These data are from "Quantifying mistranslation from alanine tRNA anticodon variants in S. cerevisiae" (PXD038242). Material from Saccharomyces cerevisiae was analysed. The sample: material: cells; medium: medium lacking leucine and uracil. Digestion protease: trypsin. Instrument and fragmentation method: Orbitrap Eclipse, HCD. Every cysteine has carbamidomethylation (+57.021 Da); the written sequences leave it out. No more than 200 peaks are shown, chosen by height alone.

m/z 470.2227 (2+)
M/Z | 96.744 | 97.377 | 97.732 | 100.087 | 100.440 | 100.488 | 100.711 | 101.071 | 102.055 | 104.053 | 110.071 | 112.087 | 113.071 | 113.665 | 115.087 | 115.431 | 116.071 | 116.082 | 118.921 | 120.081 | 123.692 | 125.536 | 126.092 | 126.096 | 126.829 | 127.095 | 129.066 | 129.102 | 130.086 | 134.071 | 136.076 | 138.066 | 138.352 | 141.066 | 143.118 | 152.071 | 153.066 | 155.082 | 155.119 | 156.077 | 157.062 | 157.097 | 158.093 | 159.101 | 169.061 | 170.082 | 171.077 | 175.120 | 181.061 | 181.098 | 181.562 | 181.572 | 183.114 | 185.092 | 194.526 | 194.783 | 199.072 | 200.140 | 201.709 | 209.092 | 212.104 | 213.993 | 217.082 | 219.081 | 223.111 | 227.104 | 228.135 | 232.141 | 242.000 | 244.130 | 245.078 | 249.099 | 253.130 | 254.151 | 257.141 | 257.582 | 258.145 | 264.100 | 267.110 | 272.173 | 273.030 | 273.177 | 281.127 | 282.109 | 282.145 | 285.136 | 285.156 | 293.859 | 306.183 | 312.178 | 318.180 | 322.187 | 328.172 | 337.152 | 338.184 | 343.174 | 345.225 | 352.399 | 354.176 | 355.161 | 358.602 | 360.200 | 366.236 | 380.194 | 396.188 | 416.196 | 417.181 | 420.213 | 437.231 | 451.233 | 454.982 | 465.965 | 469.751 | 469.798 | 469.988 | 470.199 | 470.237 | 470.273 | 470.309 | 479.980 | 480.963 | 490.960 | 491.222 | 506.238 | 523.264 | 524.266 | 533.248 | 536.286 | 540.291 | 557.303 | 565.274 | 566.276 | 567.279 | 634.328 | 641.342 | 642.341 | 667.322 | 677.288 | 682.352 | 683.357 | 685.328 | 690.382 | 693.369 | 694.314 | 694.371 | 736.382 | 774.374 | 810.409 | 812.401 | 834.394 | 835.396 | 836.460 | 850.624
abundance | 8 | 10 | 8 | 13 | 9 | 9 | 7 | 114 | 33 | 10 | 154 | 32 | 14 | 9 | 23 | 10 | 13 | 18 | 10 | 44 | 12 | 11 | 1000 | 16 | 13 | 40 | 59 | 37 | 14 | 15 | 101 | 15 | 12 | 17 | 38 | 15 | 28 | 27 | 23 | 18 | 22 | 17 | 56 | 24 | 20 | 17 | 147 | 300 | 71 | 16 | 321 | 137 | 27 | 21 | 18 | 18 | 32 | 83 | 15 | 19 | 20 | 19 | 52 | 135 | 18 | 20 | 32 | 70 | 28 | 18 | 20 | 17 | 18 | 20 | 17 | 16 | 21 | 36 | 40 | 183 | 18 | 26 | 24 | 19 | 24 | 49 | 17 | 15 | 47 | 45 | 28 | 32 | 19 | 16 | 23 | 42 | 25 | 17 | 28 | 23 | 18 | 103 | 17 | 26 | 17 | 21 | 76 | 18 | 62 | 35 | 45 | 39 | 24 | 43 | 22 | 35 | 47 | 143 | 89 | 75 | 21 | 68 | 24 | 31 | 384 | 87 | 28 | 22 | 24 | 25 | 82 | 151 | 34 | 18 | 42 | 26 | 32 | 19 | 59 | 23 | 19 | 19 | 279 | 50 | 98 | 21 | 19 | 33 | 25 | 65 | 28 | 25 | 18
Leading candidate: DMK(+42.01)YQGR - very strong, 99%
Modified residues: acetylation on K3 | Calculated mass: 938.4280 Da | Matched intensity: 40% | Bond coverage: 5 of 6 | Taxon: Saccharomyces cerevisiae
Fragment ions:
mz,ion
126.092,imm(K(ac)-NH3)
523.264,y4
175.120,y1
693.369,y5
219.081,a2
101.071,imm(Q)
360.200,y3
136.076,imm(Y)
694.371,y5 iso1
524.266,y4 iso1
417.181,b3
232.141,y2
158.093,y1-NH3
343.174,y3-NH3
127.095,imm(K(ac)-NH3) iso1
143.118,imm(K(ac))
112.087,imm(R-NH3)
506.238,y4-NH3
282.109,b4-NH3^2
104.053,imm(M)